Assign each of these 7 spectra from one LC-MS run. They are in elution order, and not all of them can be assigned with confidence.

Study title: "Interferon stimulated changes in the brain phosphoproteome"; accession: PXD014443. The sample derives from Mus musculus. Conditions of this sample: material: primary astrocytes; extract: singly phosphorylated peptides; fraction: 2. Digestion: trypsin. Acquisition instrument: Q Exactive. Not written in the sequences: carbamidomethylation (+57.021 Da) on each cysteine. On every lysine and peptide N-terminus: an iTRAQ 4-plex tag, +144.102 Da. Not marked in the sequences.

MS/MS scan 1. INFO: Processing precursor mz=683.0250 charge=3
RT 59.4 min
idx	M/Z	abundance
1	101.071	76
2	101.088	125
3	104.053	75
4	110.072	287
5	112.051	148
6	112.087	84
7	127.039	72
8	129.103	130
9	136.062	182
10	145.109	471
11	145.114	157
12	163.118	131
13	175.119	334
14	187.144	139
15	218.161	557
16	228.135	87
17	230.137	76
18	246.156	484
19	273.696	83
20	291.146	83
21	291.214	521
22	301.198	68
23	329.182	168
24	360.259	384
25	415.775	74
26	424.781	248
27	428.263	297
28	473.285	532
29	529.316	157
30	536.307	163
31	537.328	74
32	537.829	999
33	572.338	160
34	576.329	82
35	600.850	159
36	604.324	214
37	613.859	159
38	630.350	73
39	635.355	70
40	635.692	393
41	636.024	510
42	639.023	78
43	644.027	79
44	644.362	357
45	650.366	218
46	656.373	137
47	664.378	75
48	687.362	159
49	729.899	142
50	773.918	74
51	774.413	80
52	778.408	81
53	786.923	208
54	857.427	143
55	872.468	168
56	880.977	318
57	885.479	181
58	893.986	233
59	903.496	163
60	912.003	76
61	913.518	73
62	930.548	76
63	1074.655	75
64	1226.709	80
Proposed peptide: TLNMTTS(+79.97)PEEKRK (highly likely, 95%)
Order not fixed by the main ion series: L2-N3, T5-S7, P8-E9, K11-R12
Interpreted peaks: y1 at 291.214, y3++ at 360.259, y4++ at 424.781, y6 at 1074.655, y6++ at 537.829, b1 at 246.156, b3 at 473.285, b4 at 604.324, y4-H2O++ at 415.775, y6-NH3++ at 529.316, y7-H3PO4++ at 572.338, b5-H2O at 687.362, a1 at 218.161, a4 at 576.329, precursor-H3PO4+++ at 650.366, imm M at 104.053, imm R-NH3 at 112.087, tag ion at 145.109

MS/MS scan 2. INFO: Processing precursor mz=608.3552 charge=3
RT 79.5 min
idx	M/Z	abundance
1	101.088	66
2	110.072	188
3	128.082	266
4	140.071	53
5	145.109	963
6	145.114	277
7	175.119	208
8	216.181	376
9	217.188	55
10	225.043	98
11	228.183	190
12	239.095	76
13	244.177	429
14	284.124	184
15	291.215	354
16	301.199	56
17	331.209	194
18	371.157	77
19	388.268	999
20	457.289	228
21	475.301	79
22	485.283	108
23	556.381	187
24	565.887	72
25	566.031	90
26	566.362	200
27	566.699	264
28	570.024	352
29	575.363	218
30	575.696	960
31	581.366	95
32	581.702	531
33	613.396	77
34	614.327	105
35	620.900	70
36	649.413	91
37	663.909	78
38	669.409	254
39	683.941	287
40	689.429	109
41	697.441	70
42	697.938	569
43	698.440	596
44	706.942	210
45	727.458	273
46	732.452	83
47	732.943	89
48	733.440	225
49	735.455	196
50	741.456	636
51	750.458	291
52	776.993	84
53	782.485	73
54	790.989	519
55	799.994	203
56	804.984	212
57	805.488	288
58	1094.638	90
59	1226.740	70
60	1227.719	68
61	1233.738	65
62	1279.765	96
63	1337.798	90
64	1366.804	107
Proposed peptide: VSPGEILKRS(+79.97)PK (almost certain, 99%)
Order not fixed by the main ion series: P3-G4, I6-S10
Interpreted peaks: y1 at 291.215, y2 at 388.268, b1 at 244.177, b2 at 331.209, b4 at 485.283, b5 at 614.327, y3-H3PO4 at 457.289, y4-H3PO4 at 613.396, y7-H3PO4++ at 556.381, y8-H3PO4++ at 620.900, y9-H3PO4++ at 649.413, y10-H3PO4++ at 697.938, y11-H3PO4++ at 741.456, b10-H3PO4++ at 669.409, a1 at 216.181, precursor-H3PO4+++ at 575.696, internal PGE at 284.124, internal SPGE at 371.157, internal PGEILK at 782.485, tag ion at 145.109, y10-H3PO4++ 13C at 698.440

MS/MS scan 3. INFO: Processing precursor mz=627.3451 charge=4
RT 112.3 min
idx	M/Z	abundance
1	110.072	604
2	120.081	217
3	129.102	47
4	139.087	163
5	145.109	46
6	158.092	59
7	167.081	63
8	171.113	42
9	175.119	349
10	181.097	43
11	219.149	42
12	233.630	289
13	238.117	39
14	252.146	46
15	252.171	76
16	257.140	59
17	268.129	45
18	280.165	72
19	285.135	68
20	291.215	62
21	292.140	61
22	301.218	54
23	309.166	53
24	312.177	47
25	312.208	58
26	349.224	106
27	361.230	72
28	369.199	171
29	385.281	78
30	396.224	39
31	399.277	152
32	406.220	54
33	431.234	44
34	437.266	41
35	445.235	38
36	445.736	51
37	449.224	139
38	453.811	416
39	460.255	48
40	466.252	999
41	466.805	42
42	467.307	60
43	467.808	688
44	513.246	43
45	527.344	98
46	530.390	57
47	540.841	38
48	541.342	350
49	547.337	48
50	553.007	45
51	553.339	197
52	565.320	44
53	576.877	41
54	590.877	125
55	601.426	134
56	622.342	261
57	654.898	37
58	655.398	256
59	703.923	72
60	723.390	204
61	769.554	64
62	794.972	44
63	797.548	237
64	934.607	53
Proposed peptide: IKAPVHFVEPLS(+79.97)PTGVPGHR (almost certain, 98%)
Order not fixed by the main ion series: I1-K2, P4-V5, L11-P13
Interpreted peaks: y1 at 175.119, y2 at 312.177, y3 at 369.199, y4 at 466.252, y4++ at 233.630, y5 at 565.320, y6 at 622.342, y7 at 723.390, b2 at 530.390, b3 at 601.426, b3++ at 301.218, b5 at 797.548, b5++ at 399.277, b6 at 934.607, b6++ at 467.808, b6+++ at 312.208, b7++ at 541.342, b7+++ at 361.230, b8++ at 590.877, b9++ at 655.398, b9+++ at 437.266, b10++ at 703.923, y1-NH3 at 158.092, y4-NH3 at 449.224, y9-H3PO4++ at 445.235, b12-H3PO4++ at 794.972, a5 at 769.554, internal HF-CO at 257.140, internal HF at 285.135, internal PGH at 292.140, internal HFVE at 513.246, imm H at 110.072, imm F at 120.081, tag ion at 145.109

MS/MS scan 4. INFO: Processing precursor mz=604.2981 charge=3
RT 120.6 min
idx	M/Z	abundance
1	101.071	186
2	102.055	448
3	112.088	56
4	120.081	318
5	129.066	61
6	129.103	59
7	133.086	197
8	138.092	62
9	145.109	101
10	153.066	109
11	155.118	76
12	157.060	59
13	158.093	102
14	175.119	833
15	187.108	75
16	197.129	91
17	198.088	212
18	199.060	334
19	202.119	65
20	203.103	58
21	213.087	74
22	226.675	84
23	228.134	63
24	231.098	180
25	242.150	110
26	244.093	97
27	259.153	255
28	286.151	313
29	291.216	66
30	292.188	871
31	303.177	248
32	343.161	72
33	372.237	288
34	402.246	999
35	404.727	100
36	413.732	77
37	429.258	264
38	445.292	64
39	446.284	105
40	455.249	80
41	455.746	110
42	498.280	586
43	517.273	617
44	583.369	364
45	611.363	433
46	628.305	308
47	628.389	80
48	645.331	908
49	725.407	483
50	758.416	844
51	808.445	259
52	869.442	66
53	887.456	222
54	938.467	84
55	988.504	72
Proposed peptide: NLGS(+79.97)INTELQDVQR (almost certain, 99%)
Order not fixed by the main ion series: S4-N6
Interpreted peaks: y1 at 175.119, y2 at 303.177, y3 at 402.246, y4 at 517.273, y5 at 645.331, y6 at 758.416, y7 at 887.456, y8 at 988.504, b1 at 259.153, b2 at 372.237, b3 at 429.258, y1-NH3 at 158.093, y2-NH3 at 286.151, y5-NH3 at 628.305, y7-H2O at 869.442, b4-H3PO4 at 498.280, b5-H3PO4 at 611.363, b6-H3PO4 at 725.407, internal TE-CO at 203.103, internal TE-H2O at 213.087, internal IN at 228.134, internal TE at 231.098, internal LQ at 242.150, internal QD at 244.093, internal QDV at 343.161, imm Q at 101.071, imm E at 102.055, imm R-NH3 at 112.088, tag ion at 145.109

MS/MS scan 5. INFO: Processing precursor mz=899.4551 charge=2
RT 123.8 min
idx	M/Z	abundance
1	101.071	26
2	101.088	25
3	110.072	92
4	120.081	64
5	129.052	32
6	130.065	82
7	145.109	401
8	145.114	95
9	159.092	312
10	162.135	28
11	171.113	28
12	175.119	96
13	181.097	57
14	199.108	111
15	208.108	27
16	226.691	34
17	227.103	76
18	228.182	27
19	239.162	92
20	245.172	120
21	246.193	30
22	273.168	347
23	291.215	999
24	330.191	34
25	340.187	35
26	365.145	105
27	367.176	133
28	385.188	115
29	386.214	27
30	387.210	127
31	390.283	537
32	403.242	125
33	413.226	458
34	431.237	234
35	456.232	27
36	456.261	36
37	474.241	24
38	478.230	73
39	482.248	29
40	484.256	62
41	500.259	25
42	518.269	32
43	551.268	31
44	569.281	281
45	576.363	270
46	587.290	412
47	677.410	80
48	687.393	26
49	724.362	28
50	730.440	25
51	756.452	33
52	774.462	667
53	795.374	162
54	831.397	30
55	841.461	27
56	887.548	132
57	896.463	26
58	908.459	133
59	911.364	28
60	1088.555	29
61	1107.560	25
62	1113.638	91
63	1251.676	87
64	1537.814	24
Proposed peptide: QGTSS(+79.97)PELPTWVK (almost certain, 98%)
Order not fixed by the main ion series: P6-E7
Interpreted peaks: y1 at 291.215, y2 at 390.283, y3 at 576.363, y4 at 677.410, y5 at 774.462, y6 at 887.548, y8 at 1113.638, b1 at 273.168, b2 at 330.191, b3 at 431.237, b4 at 518.269, b7 at 911.364, y5-H2O at 756.452, b3-H2O at 413.226, b4-H2O at 500.259, b5-H3PO4 at 587.290, a1 at 245.172, a3 at 403.242, internal PT-CO at 171.113, internal PT-H2O at 181.097, internal PT at 199.108, internal PE at 227.103, internal PEL at 340.187, internal PTW-H2O at 367.176, internal PTW at 385.188, internal PTWV at 484.256, internal PELPTW at 724.362, imm Q at 101.071, imm W at 159.092, tag ion at 145.109

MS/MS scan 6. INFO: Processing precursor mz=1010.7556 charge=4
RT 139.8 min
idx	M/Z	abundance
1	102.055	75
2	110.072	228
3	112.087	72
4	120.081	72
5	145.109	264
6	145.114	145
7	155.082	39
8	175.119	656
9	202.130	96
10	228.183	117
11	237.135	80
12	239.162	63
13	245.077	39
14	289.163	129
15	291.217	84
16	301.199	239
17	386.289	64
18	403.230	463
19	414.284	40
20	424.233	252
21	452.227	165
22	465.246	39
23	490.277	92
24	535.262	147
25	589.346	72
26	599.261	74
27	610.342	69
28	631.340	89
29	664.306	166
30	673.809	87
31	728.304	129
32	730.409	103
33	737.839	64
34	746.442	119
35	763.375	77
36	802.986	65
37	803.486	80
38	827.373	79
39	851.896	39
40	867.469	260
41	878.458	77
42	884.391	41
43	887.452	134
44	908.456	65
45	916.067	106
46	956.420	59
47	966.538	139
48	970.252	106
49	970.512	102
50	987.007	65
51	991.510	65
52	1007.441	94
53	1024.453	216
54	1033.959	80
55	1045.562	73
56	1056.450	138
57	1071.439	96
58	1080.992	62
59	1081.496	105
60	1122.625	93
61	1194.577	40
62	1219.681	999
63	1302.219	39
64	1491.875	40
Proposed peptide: GSYM(+15.99)EVEDNRS(+79.97)QVETEDLILKPGVVHVIDIDR (more likely than not, 70%) or GSYM(+15.99)EVEDNRSQVET(+79.97)EDLILKPGVVHVIDIDR (less likely, 30%)
Localization is not certain.
Interpreted peaks for the leading candidate: y1 at 175.119, y3 at 403.230, y5 at 631.340, y6 at 730.409, y7 at 867.469, y8 at 966.538, y10 at 1122.625, y11 at 1219.681, y11++ at 610.342, y12 at 1491.875, y12++ at 746.442, y13++ at 802.986, y15++ at 916.067, b1 at 202.130, b2 at 289.163, b3 at 452.227, b4 at 599.261, b5 at 728.304, b6 at 827.373, b7 at 956.420, b8 at 1071.439, b4-CH4SO at 535.262, b5-CH4SO at 664.306, b6-CH4SO at 763.375, b8-CH4SO at 1007.441, b17-H3PO4++ at 1056.450, a3 at 424.233, internal PG at 155.082, internal VH at 237.135, internal ED at 245.077, internal LK at 386.289, internal HVID at 465.246, internal PGVVH at 490.277, internal PGVVHV at 589.346, imm E at 102.055, imm H at 110.072, imm R-NH3 at 112.087, tag ion at 145.109, y13++ 13C at 803.486

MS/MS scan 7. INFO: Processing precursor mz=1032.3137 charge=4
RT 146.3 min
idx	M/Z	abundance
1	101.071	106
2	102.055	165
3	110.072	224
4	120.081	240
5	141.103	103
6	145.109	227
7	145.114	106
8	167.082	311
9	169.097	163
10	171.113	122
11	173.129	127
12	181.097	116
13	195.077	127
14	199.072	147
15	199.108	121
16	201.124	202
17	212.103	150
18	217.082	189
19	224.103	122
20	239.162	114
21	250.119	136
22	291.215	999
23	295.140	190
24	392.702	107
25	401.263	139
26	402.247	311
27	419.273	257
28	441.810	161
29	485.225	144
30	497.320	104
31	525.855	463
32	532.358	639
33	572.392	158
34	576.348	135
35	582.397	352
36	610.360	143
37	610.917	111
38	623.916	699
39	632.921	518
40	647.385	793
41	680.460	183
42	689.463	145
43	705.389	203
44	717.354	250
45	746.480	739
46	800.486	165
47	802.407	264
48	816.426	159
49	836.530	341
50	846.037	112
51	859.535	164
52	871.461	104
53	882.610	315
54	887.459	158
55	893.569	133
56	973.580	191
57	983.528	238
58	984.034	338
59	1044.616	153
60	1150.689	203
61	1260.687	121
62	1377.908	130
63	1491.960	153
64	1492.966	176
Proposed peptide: RKPVLPALTINPT(+79.97)IAEGPSPTSEGASEANLVDLQK (about even, 45%) or RKPVLPALTINPTIAEGPS(+79.97)PTSEGASEANLVDLQK (less likely, 30%) or RKPVLPALTINPTIAEGPSPTS(+79.97)EGASEANLVDLQK (less likely, 5%)
Localization is not certain.
Interpreted peaks for the leading candidate: y1 at 291.215, y2 at 419.273, y3 at 532.358, y4 at 647.385, y6 at 859.535, y7 at 973.580, y8 at 1044.616, y10 at 1260.687, b5 at 882.610, b5++ at 441.810, b7++ at 525.855, b8++ at 582.397, b9++ at 632.921, b10 at 1377.908, b10++ at 689.463, b11 at 1491.960, b11++ at 746.480, y2-H2O at 401.263, y2-NH3 at 402.247, b9-H2O++ at 623.916, b10-H2O++ at 680.460, b13-H3PO4++ at 836.530, internal PA-CO at 141.103, internal PA at 169.097, internal PT-CO at 171.113, internal PT-H2O at 181.097, internal SE-H2O at 199.072, internal PT at 199.108, internal NP at 212.103, internal SE at 217.082, imm Q at 101.071, imm E at 102.055, tag ion at 145.109, b11 13C at 1492.966